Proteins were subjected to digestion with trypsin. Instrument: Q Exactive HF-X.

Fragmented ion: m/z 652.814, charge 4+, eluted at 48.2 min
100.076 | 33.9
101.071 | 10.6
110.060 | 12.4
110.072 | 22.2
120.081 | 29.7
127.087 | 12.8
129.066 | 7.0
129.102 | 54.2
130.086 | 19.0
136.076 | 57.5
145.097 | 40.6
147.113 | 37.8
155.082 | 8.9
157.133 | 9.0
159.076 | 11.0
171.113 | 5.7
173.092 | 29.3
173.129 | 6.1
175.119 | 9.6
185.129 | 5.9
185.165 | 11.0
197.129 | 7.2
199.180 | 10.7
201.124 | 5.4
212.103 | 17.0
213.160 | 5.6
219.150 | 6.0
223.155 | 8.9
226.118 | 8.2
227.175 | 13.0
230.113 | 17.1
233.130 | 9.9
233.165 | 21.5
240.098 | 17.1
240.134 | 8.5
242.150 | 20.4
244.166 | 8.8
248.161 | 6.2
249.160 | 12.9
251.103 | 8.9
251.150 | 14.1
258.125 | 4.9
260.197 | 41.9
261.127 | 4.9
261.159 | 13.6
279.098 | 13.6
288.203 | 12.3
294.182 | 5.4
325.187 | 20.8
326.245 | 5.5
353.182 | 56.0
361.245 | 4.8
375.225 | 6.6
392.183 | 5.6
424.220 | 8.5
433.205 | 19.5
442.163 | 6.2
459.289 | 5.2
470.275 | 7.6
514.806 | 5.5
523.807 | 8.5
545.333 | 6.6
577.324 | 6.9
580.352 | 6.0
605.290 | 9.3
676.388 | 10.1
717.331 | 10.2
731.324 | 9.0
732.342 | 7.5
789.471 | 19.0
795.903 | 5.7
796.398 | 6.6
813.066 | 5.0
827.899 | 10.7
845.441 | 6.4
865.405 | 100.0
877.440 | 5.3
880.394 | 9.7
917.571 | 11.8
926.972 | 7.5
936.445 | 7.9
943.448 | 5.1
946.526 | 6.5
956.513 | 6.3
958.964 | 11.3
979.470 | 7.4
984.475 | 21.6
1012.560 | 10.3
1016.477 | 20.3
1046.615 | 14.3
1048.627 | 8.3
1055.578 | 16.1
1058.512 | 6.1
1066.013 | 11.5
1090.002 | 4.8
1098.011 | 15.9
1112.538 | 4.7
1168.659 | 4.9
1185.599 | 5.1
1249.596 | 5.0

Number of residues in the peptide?
Residue count: 22.

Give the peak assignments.
147.11 -> y(1) +K, 260.20 -> y(2) +L, 375.23 -> y(3) +D, 545.33 -> y(5) +GL, 984.48 -> y(8) +EYM[+15.9949], 1112.54 -> y(9) +Q, 1249.60 -> y(10) +H, 827.90 -> y(13)++ +NKY, 877.44 -> y(14)++ +V, 958.96 -> y(15)++ +Y, 1016.48 -> y(16)++ +D, 1098.01 -> y(17)++ +Y, 732.34 -> y(17)+++, 173.09 -> b(2) +AT, 230.11 -> b(3) +G, 129.10 -> y(1)-H2O, 130.09 -> y(1)-NH3, 1185.60 -> y(10)-CH4SO, 795.90 -> y(13)-CH4SO++, 926.97 -> y(15)-CH4SO++, 1066.01 -> y(17)-CH4SO++, 155.08 -> b(2)-H2O, 212.10 -> b(3)-H2O, 936.45 -> b(9)-H2O, 145.10 -> a(2), 242.15 -> internal GAL, 392.18 -> internal LYD, 442.16 -> internal YDY, 101.07 -> imm Q, 110.07 -> imm H, 136.08 -> imm Y, 796.40 -> y(13)-CH4SO++ 13C

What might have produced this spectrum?
ATGALYDYVNKYHQEYM[+15.9949]GLDLK (0.99)

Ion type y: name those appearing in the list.
y1, y2, y3, y5, y8, y9, y10, y13, y14, y15, y16 and y17.